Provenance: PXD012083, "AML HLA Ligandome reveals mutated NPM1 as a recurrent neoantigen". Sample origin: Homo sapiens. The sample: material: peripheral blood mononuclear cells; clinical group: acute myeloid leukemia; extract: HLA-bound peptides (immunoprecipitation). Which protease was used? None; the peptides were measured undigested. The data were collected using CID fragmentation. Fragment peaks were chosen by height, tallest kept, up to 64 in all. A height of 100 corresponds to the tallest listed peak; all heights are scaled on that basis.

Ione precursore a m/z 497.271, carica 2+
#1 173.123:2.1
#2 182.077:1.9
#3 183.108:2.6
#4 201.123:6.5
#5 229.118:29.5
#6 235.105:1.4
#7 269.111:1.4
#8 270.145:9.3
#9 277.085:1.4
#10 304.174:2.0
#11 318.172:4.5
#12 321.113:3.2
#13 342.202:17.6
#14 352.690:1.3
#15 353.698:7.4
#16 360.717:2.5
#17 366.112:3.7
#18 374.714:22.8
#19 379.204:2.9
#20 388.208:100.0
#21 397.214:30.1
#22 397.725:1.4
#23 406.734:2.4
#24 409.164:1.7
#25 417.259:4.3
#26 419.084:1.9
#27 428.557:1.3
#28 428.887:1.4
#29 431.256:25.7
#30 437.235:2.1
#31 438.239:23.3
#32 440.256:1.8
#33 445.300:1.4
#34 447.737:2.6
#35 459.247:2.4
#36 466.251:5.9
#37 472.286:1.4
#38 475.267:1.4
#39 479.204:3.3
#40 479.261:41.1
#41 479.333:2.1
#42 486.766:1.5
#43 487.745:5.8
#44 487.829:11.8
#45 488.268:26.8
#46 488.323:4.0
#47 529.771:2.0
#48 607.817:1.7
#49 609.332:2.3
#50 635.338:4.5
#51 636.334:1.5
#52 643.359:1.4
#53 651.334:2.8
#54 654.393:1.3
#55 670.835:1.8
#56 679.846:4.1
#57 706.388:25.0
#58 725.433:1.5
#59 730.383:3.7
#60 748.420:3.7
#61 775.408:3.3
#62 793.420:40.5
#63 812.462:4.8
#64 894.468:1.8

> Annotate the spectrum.
269.111 = y2 +SY, 609.332 = y5 +IRA, 706.388 = y6 +P, 353.698 = y6(2+), 793.420 = y7 +S, 397.214 = y7(2+), 894.468 = y8 +T, 447.737 = y8(2+), 201.123 = b2 +VT, 654.393 = b6, 725.433 = b7 +A, 812.462 = b8 +S, 406.734 = b8(2+), 775.408 = y7-H2O, 388.208 = y7-H2O(2+), 270.145 = b3-H2O, 488.268 = prec-H2O(2+)

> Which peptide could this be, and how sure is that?
VTSPIRASY (almost certain)

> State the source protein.
Microfibril-associated glycoprotein 3 (MFAP3, P55082), residues 126 to 134.